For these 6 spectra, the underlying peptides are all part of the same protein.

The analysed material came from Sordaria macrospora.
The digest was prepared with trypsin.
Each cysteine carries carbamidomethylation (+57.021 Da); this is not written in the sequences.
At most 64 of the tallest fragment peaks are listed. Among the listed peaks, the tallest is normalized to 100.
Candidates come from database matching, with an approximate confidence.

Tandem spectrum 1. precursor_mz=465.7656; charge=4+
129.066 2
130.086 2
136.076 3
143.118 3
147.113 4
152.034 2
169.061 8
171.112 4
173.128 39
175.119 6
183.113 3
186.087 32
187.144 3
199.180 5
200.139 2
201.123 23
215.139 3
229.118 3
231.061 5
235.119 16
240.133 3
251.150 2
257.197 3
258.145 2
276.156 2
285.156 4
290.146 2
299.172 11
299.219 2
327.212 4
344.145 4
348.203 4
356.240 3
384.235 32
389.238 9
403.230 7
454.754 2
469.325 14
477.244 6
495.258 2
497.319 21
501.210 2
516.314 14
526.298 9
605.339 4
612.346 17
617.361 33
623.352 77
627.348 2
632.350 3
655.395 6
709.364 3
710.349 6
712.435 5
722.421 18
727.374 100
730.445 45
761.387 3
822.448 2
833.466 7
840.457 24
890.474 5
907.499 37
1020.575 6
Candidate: RGLGIDDLIGQVPHLEK, 0.99
What each peak is: 130.086 (y1-NH3) | 143.118 (int GL-CO) | 147.113 (y1) | 171.112 (int GL) | 186.087 (int GQ) | 201.123 (int ID-CO) | 229.118 (int ID) | 231.061 (int DD) | 235.119 (int PH) | 251.150 (int HL) | 258.145 (y2-H2O) | 276.156 (y2) | 285.156 (int GQV) | 299.172 (int IGQ) | 299.219 (a3) | 327.212 (b3) | 344.145 (int IDD) | 348.203 (int PHL) | 356.240 (a4) | 384.235 (b4) | 389.238 (y3) | 469.325 (a5) | 477.244 (int PHLE) | 497.319 (b5) | 526.298 (y4) | 605.339 (y5-H2O) | 612.346 (b6) | 623.352 (y5) | 709.364 (b7-H2O) | 710.349 (b7-NH3) | 722.421 (y6) | 727.374 (b7) | 822.448 (b8-H2O) | 840.457 (b8) | 890.474 (y8-NH3) | 907.499 (y8) | 1020.575 (y9)

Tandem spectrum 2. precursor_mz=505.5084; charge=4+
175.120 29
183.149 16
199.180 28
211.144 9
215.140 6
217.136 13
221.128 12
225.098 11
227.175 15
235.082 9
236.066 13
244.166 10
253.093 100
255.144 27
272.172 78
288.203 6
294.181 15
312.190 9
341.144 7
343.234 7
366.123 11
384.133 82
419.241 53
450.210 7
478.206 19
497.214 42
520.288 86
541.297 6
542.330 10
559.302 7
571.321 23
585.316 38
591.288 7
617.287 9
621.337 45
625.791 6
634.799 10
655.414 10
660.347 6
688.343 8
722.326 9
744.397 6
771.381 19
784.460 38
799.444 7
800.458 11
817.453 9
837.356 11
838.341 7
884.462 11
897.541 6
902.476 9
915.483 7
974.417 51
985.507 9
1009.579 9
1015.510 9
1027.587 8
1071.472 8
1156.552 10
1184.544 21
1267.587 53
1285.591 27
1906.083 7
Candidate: DHMLPNEHPITLTTFPR, 0.99
What each peak is: 175.120 (y1) | 183.149 (int LP-CO) | 211.144 (int LP) | 215.140 (int IT) | 225.098 (a2) | 235.082 (b2-H2O) | 253.093 (b2) | 255.144 (y2-NH3) | 272.172 (y2) | 294.181 (int PIT-H2O) | 312.190 (int PIT) | 341.144 (int PNE) | 366.123 (b3-H2O) | 384.133 (b3) | 419.241 (y3) | 478.206 (int PNEH) | 497.214 (b4) | 520.288 (y4) | 621.337 (y5) | 688.343 (int PNEHPI) | 817.453 (y7-H2O) | 837.356 (b7) | 974.417 (b8) | 1027.587 (y9-H2O) | 1071.472 (b9) | 1156.552 (a10) | 1184.544 (b10) | 1267.587 (b11-H2O) | 1285.591 (b11)

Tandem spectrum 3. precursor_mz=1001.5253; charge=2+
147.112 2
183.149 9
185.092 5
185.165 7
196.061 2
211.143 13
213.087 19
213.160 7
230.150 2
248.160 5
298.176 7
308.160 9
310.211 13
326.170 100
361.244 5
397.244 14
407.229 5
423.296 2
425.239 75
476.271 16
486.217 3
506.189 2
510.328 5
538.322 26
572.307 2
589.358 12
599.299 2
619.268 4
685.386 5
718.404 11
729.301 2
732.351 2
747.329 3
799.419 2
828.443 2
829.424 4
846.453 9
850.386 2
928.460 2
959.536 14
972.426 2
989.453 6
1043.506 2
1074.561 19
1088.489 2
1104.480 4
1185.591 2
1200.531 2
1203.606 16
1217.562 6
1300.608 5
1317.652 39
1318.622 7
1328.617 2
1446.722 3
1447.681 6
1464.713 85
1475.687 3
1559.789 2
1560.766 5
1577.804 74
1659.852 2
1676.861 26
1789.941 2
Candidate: DPIVIFNEDLQELDLTK, 0.99
What each peak is: 147.112 (y1) | 183.149 (int PI-CO) | 185.092 (a2) | 185.165 (int IV-CO) | 211.143 (int PI) | 213.087 (b2) | 213.160 (int IV) | 230.150 (y2-H2O) | 248.160 (y2) | 298.176 (a3) | 308.160 (b3-H2O) | 310.211 (int PIV) | 326.170 (b3) | 361.244 (y3) | 397.244 (a4) | 407.229 (b4-H2O) | 423.296 (int PIVI) | 425.239 (b4) | 476.271 (y4) | 486.217 (int EDLQ) | 506.189 (int FNED) | 510.328 (a5) | 538.322 (b5) | 589.358 (y5) | 685.386 (b6) | 718.404 (y6) | 799.419 (b7) | 828.443 (y7-H2O) | 829.424 (y7-NH3) | 846.453 (y7) | 928.460 (b8) | 959.536 (y8) | 1043.506 (b9) | 1074.561 (y9) | 1185.591 (y10-H2O) | 1203.606 (y10) | 1300.608 (y11-NH3) | 1317.652 (y11) | 1446.722 (y12-H2O) | 1447.681 (y12-NH3) | 1464.713 (y12) | 1559.789 (y13-H2O) | 1560.766 (y13-NH3) | 1577.804 (y13) | 1659.852 (y14-NH3) | 1676.861 (y14) | 1789.941 (y15)

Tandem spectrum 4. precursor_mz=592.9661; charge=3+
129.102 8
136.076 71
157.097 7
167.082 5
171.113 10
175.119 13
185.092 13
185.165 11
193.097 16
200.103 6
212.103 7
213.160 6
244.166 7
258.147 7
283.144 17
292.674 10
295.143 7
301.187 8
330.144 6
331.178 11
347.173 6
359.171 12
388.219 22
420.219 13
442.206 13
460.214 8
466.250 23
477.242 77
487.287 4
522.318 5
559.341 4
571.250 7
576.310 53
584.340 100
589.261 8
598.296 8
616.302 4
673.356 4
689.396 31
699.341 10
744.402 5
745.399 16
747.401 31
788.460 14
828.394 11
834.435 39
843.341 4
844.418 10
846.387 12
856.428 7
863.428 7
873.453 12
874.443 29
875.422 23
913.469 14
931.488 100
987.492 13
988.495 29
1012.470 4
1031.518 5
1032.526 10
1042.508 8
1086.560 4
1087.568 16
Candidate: IGSPGGFTEPSYPVSGPK, 0.99
What each peak is: 129.102 (y1-H2O) | 136.076 (imm. Y) | 157.097 (int SP-CO) | 167.082 (int SP-H2O) | 171.113 (b2) | 185.092 (int SP) | 212.103 (int PGG) | 244.166 (y2) | 258.147 (b3) | 292.674 (y6 2+) | 301.187 (y3) | 359.171 (int PGGF) | 388.219 (y4) | 466.250 (y9 2+) | 487.287 (y5) | 584.340 (y6) | 589.261 (int PGGFTE) | 598.296 (b7-H2O) | 616.302 (b7) | 699.341 (b8-H2O) | 747.401 (y7) | 828.394 (b9-H2O) | 834.435 (y8) | 913.469 (y9-H2O) | 931.488 (y9) | 1012.470 (b11-H2O) | 1042.508 (y10-H2O)
Looks chimeric with: VSKSEIDDIVLVGGSTR/3 at m/z 592.32, with 175.119 (y1) | 420.219 (y4) | 477.242 (y5) | 576.310 (y6) | 689.396 (y7) | 788.460 (y8)

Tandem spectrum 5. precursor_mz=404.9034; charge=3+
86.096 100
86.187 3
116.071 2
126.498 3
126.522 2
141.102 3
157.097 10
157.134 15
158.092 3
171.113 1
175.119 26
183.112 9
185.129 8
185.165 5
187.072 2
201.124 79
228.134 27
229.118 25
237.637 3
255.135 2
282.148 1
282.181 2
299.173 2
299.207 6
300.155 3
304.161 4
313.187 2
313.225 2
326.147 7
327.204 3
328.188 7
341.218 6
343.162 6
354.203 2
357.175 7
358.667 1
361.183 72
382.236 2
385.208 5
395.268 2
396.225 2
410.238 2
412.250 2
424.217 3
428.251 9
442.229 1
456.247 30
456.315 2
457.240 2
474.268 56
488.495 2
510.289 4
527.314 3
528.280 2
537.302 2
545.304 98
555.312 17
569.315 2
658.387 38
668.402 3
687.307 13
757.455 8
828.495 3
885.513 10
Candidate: DLVGAVIAIGER, 0.99
What each peak is: 86.096 (imm. L/I) | 157.097 (int VG) | 157.134 (int IA-CO) | 158.092 (y1-NH3) | 171.113 (int AV) | 175.119 (y1) | 185.129 (int IA) | 187.072 (int GE) | 201.124 (a2) | 228.134 (int VGA) | 229.118 (b2) | 237.637 (y4 2+) | 300.155 (int IGE) | 304.161 (y2) | 327.204 (int VGAV) | 328.188 (b3) | 341.218 (int LVGA) | 361.183 (y3) | 385.208 (b4) | 428.251 (a5) | 456.247 (b5) | 457.240 (y4-NH3) | 474.268 (y4) | 528.280 (y5-NH3) | 537.302 (b6-H2O) | 545.304 (y5) | 555.312 (b6) | 658.387 (y6) | 668.402 (b7) | 757.455 (y7) | 828.495 (y8) | 885.513 (y9)

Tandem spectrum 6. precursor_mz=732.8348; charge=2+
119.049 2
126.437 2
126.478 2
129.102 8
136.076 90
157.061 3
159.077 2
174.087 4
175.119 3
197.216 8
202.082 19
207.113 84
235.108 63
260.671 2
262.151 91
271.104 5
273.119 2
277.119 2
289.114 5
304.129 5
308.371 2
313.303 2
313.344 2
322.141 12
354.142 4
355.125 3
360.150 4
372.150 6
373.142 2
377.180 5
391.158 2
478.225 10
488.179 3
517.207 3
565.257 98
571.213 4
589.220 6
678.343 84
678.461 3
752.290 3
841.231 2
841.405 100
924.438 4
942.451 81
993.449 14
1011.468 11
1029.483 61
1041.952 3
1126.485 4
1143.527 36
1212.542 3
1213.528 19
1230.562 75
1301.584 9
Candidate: YASNSTYISTDSR, 0.99
What each peak is: 136.076 (imm. Y) | 159.077 (int AS) | 174.087 (int SN-CO) | 175.119 (y1) | 202.082 (int SN) | 207.113 (a2) | 235.108 (b2) | 262.151 (y2) | 271.104 (int SNS-H2O) | 273.119 (int ASN) | 289.114 (int SNS) | 304.129 (b3-H2O) | 322.141 (b3) | 360.150 (y3-NH3) | 377.180 (y3) | 478.225 (y4) | 565.257 (y5) | 678.343 (y6) | 841.405 (y7) | 924.438 (y8-H2O) | 942.451 (y8) | 1011.468 (y9-H2O) | 1029.483 (y9) | 1143.527 (y10) | 1212.542 (y11-H2O) | 1213.528 (y11-NH3) | 1230.562 (y11)

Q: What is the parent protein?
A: Glutamate--cysteine ligase (SMACR_03225, A0A8S8ZUE6).

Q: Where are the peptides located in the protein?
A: DHMLPNEHPITLTTFPR (148-164), IGSPGGFTEPSYPVSGPK (165-182), YASNSTYISTDSR (351-363), DPIVIFNEDLQELDLTK (403-419), DLVGAVIAIGER (657-668), RGLGIDDLIGQVPHLEK (671-687).

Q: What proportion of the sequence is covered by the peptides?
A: In residues: 94 of 729, or 13%.